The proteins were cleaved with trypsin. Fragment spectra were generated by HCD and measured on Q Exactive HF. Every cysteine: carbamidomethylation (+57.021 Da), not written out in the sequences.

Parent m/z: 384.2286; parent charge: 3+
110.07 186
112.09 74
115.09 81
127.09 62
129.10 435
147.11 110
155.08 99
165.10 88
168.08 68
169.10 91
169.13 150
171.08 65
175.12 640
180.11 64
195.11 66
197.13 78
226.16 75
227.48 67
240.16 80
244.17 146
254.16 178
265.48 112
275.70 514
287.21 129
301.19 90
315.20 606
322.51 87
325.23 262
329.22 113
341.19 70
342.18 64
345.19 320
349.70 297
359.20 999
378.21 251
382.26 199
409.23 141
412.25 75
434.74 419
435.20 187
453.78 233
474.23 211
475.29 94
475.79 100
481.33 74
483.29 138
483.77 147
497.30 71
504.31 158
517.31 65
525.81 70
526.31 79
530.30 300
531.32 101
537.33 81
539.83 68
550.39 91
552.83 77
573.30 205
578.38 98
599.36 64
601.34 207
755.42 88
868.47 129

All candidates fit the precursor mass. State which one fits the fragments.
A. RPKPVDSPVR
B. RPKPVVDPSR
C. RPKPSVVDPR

(B)
Ion types: b and y; matched: 6 for A, 9 for B and 4 for C.

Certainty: 99%
Labelled peaks:
112.09	immonium R-NH3
175.12	y(1)
180.11	y(3) 2+
240.16	b(4) 2+
254.16	b(2)
341.19	y(3)-H2O
342.18	y(3)-NH3
359.20	y(3)
382.26	b(3)
474.23	y(4)
550.39	a(5)
573.30	y(5)
578.38	b(5)